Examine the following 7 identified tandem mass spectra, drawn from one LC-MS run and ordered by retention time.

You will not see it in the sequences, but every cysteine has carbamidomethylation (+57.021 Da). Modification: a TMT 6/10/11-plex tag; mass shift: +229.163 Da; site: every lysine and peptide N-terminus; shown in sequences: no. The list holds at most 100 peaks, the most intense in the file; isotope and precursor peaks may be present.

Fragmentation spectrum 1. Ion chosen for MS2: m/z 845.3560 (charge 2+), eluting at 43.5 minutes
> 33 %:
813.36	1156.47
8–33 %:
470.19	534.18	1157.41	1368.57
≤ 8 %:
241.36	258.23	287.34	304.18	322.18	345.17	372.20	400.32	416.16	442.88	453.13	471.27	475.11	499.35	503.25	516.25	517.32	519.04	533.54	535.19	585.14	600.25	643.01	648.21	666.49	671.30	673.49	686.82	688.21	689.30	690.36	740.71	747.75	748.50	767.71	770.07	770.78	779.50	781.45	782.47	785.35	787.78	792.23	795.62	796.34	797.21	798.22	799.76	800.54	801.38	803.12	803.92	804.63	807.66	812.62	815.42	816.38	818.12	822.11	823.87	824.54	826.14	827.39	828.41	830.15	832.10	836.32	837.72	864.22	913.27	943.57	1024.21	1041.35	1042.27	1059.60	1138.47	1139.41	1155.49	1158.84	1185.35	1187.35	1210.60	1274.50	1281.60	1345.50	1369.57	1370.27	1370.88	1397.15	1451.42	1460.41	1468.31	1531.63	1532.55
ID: DASYCSQDPDM(ox)R (0.90)
Precursor mass error: +0.1 ppm | Intensity explained: 38% | Cleavages seen: 2 of 11
Marked peaks: y2 at 322.18, y4 at 534.18, b8 at 1156.47, b10 at 1368.57, p-H2O^2 at 836.32, y4+i at 535.19, b8+i at 1157.41, b10+i at 1369.57

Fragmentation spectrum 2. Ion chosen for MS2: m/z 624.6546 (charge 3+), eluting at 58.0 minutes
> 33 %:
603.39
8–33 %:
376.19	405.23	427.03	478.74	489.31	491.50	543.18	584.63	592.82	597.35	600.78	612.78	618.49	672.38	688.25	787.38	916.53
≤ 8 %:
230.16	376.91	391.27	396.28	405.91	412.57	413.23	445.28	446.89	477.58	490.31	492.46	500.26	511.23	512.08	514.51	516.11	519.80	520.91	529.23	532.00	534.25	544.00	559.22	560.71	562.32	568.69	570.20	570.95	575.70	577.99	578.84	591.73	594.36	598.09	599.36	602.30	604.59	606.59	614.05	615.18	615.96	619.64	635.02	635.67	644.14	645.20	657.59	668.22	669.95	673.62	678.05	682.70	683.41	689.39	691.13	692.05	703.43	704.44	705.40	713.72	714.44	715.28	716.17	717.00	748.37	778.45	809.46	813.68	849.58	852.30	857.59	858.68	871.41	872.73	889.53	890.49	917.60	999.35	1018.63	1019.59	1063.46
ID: TILDHM(ox)EVENQAAR (0.99)
Precursor mass error: +0.5 ppm | Intensity explained: 22% | Cleavages seen: 7 of 13
Marked peaks: y5 at 559.22, y6 at 688.25, y7 at 787.38, y8 at 916.53, y9 at 1063.46, y10^2 at 600.78, b4 at 672.38, b5 at 809.46, b5^2 at 405.23, b6^2 at 478.74, b7^2 at 543.18, b8^2 at 592.82, b13^2 at 849.58, y6+i at 689.39, y8+i at 917.60

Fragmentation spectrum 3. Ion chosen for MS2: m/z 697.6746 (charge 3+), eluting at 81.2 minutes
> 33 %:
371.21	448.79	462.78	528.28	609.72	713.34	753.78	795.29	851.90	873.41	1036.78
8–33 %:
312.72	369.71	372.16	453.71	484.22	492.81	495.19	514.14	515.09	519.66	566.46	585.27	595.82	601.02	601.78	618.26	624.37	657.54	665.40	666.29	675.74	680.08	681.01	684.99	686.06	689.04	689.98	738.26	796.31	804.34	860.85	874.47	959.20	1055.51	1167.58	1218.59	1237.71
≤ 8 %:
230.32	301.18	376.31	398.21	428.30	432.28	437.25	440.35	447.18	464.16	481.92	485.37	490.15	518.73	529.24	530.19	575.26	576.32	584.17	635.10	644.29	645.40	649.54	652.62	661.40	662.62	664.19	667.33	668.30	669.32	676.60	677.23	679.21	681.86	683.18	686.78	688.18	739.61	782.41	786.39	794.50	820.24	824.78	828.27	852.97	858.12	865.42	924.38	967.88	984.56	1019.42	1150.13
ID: QHENWMYCQTLPVR (0.99)
Precursor mass error: -0.4 ppm | Intensity explained: 50% | Cleavages seen: 11 of 13
Marked peaks: y3 at 371.21, y4 at 484.22, y5 at 585.27, y6 at 713.34, y7 at 873.41, y7^2 at 437.25, y8^2 at 518.73, y9 at 1167.58, b2 at 495.19, b3 at 624.37, b3^2 at 312.72, b4 at 738.26, b4^2 at 369.71, b5 at 924.38, b5^2 at 462.78, b6 at 1055.51, b6^2 at 528.28, b7 at 1218.59, b7^2 at 609.72, b9^2 at 753.78, b10^2 at 804.34, b11^2 at 860.85, b13^2 at 959.20, b10-H2O^2 at 795.29, b11-H2O^2 at 851.90, y3+i at 372.16, y4+i at 485.37, y7+i at 874.47

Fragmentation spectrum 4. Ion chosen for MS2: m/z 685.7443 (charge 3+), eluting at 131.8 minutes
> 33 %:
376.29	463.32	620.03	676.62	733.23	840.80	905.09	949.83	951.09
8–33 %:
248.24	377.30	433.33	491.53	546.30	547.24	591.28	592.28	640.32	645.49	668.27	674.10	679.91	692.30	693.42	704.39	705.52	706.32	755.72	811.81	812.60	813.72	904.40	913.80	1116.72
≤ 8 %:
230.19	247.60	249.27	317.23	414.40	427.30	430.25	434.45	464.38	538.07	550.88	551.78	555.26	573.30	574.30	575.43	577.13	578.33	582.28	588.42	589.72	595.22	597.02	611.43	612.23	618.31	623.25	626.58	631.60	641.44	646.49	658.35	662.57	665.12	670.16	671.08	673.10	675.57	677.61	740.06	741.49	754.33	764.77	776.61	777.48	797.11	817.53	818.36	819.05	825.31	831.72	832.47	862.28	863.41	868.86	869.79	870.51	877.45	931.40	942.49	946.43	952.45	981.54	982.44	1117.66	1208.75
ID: ALPATANLQEILQSK (0.90)
Precursor mass error: -1.5 ppm | Intensity explained: 45% | Cleavages seen: 10 of 14
Marked peaks: y1 at 376.29, y2 at 463.32, y3 at 591.28, y4 at 704.39, y5 at 817.53, y6 at 946.43, b2 at 414.40, b4 at 582.28, b6 at 754.33, b8 at 981.54, b8^2 at 491.53, b10^2 at 620.03, b11^2 at 676.62, b12^2 at 733.23, b14^2 at 840.80, y3-H2O at 573.30, y13-H2O^2 at 812.60, b9-H2O^2 at 546.30, p-H2O^3 at 679.91, y1+i at 377.30, y2+i at 464.38, y3+i at 592.28, y5+i at 818.36, b8+i at 982.44

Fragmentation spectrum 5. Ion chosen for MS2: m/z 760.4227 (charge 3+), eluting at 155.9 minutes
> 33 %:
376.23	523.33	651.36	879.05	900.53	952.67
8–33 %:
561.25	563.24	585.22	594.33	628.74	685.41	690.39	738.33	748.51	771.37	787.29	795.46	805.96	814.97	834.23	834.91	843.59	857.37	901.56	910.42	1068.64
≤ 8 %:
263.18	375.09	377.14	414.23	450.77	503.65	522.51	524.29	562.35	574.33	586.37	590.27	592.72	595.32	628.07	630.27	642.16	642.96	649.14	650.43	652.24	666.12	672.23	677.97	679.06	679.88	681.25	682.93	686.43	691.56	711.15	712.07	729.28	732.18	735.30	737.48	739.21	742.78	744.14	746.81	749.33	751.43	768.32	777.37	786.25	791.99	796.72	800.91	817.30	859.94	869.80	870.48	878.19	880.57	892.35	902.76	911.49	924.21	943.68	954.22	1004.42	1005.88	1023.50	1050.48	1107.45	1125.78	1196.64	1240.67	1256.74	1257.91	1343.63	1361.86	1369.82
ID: ALFPEIPAGMLDGSGAFK (0.99)
Precursor mass error: +1.1 ppm | Intensity explained: 72% | Cleavages seen: 14 of 17
Marked peaks: y1 at 376.23, y2 at 523.33, y3 at 594.33, y4 at 651.36, y5 at 738.33, y6 at 795.46, y7 at 910.42, y8 at 1023.50, y12^2 at 690.39, y15^2 at 859.94, b2 at 414.23, b3 at 561.25, b5 at 787.29, b6 at 900.53, b8 at 1068.64, b9^2 at 563.24, b10 at 1256.74, b10^2 at 628.74, b11 at 1369.82, b11^2 at 685.41, b13^2 at 771.37, b14^2 at 814.97, b15^2 at 843.59, b16^2 at 879.05, b17^2 at 952.67, y6-H2O at 777.37, b14-H2O^2 at 805.96, b15-H2O^2 or b15-NH3^2 at 834.91, y1+i at 377.14, y2+i at 524.29, b3+i at 562.35, y3+i at 595.32, y4+i at 652.24, y5+i at 739.21, b6+i at 901.56, y7+i at 911.49, b10+i at 1257.91

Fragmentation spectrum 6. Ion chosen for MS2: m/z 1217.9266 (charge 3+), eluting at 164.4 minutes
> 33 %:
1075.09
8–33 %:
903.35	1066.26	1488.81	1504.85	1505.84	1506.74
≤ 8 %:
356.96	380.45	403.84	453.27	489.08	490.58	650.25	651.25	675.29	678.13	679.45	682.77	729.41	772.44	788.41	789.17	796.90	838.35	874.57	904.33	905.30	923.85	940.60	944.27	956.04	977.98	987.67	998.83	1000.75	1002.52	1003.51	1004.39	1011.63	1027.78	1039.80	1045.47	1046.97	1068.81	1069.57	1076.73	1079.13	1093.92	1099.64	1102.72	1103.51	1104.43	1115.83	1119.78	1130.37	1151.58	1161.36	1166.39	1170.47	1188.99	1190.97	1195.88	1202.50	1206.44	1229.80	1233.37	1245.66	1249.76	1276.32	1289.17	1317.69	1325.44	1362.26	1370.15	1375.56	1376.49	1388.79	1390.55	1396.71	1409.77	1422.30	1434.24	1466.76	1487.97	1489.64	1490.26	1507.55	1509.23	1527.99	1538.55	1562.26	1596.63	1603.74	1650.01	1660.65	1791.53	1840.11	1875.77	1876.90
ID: YDGIPVEVSGEEPPDPFQSFTEVDLGESLNR (0.90)
Precursor mass error: +3.1 ppm | Intensity explained: 29% | Cleavages seen: 11 of 30
Marked peaks: y6 at 675.29, y7 at 788.41, y8 at 903.35, y9 at 1002.52, y13 at 1466.76, y27^2 at 1487.97, b6 at 874.57, b7 at 1003.51, b8 at 1102.72, b12 at 1504.85, b16^2 at 956.04, b25^2 at 1488.81, y19-NH3^2 at 1066.26, y8+i at 904.33, b12+i at 1505.84

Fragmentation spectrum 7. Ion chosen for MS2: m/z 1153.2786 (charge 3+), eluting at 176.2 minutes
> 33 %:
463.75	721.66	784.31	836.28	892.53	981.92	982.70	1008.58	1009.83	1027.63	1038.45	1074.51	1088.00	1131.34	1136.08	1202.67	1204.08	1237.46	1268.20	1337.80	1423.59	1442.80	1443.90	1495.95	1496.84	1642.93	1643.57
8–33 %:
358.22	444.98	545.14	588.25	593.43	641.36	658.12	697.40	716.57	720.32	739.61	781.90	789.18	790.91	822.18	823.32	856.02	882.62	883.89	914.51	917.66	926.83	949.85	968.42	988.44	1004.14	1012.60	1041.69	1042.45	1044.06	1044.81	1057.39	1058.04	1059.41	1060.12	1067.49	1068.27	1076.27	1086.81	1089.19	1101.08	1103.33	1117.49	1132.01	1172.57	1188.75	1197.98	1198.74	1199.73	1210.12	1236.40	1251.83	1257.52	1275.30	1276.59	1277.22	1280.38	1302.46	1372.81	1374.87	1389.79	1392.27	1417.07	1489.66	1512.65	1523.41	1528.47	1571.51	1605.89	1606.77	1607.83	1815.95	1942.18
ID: LVYQGFTCPSIM(ox)PLYPYTIIASSFSK (0.90)
Precursor mass error: +0.6 ppm | Intensity explained: 25% | Cleavages seen: 10 of 25
Marked peaks: y4 at 697.40, y5 at 784.31, y7 at 968.42, y11 at 1442.80, y12 at 1605.89, y14 at 1815.95, y15^2 at 981.92, b8 at 1198.74, b11 at 1495.95, b12 at 1642.93, b15^2 at 1008.58, b16^2 at 1057.39, b20^2 at 1302.46, b21^2 at 1337.80, y3-NH3 at 593.43, y16^2 or b7 at 1038.45, y11+i at 1443.90, b11+i at 1496.84

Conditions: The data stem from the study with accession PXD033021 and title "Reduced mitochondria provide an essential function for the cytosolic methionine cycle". In terms of species, the sample is from Paratrimastix pyriformis. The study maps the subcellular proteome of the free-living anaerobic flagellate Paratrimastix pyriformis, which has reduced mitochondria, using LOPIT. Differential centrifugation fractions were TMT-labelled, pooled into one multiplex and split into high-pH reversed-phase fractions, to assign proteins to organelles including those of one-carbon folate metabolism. Proteins were subjected to digestion with trypsin. MS2 spectra: CID, acquired on Orbitrap Fusion. MS2 resolution: low (0.5 m/z tolerance).